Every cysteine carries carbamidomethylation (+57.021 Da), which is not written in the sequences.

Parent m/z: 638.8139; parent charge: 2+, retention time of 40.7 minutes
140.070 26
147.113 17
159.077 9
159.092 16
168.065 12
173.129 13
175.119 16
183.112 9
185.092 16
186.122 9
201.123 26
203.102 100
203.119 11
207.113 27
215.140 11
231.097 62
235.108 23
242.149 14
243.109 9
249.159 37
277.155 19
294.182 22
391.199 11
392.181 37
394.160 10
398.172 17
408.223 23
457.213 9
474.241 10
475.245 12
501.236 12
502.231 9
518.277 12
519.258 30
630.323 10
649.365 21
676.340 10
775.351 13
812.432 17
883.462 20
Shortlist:
1) TEYAYIQNFK | 99%
PTMs: none | Formula: C60H85N13O18 | Error: -0.2 ppm | Bond coverage: 7 of 9 | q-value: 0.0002 | Protein: Microtubule integrity protein mal3 (MMYC01_207854, A0A175W071) | Protein positions: 49-58 | Taxon: Madurella mycetomatis | Order not fixed by the main ion series: T1-E2, I6-Q7
Fragment annotation: {"147.11": "y1", "203.10": "a2", "207.11": "internal YA-28", "231.10": "b2", "235.11": "internal YA", "242.15": "internal IQ", "243.11": "internal QN", "277.16": "y2-17", "294.18": "y2", "391.20": "y3-17", "394.16": "b3", "398.17": "internal YAY", "408.22": "y3", "519.26": "y4-17", "649.37": "y5", "812.43": "y6", "883.46": "y7"}

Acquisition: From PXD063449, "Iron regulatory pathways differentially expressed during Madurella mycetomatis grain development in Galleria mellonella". The sample was taken from Madurella mycetomatis. Sample conditions: strain: MM55; material: mycelia; treatment: iron limitation; time: 7 days; medium: iron-deplete yeast nitrogen base with glucose and glutamine, pH 6.5; extract: SDS lysate, FASP tryptic digest. For digestion, trypsin was used. Peptides were fragmented with HCD and the spectra were recorded on Q Exactive.